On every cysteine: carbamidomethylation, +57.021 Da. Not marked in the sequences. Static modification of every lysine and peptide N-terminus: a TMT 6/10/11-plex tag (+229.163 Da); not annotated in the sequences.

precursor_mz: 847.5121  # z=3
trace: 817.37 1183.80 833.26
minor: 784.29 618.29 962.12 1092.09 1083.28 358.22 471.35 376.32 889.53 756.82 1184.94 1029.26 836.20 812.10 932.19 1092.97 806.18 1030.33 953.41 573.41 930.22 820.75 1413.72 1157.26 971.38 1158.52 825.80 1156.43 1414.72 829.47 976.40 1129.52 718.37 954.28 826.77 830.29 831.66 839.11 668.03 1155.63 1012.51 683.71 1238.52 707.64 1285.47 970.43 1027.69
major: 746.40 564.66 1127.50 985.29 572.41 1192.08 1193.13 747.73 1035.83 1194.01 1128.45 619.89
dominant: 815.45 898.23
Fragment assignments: 376.32 (y1), 572.41 (y3), 564.66 (y6++), 756.82 (y9++), 806.18 (y10++), 898.23 (y12++), 962.12 (y13++), 1035.83 (y14++), 1092.09 (y15++), 358.22 (b1), 471.35 (b2), 618.29 (b3), 746.40 (b4), 1413.72 (b10), 985.29 (b13++), 815.45 (a5), 889.53 (y12-NH3++ or y12-H2O++), 1083.28 (b15++ or y15-H2O++), 573.41 (y3 isotope), 1414.72 (b10 isotope)
Peptide matches:
1. QIFQPSVQQQPTKPVK | secure, 99%
Modifications: only the fixed ones | Chemical formula: C108[13C]12H197N26[15N]3O30 | Monoisotopic mass: 2539.5095 Da | Matched intensity: 53% | Bonds covered: 9 of 15 | From protein: Zinc finger MYM-type protein 2 (ZMYM2, Q9UBW7) | Protein positions: 313-328 | Taxon: Homo sapiens | Order not shown by the fragments: P5-S6, P11-K13, P14-V15

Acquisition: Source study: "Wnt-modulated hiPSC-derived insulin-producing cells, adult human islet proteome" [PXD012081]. Species: Homo sapiens. Sample details: run type: fraction series; material: hiPSC-derived pancreatic endocrine cells and adult pancreatic islets (mixed in TMT pool); extract: basic pH reversed-phase peptide fraction. The digest was prepared with trypsin. Run on Orbitrap Fusion, fragmented with CID. Fragment m/z values are accurate only to about 0.5.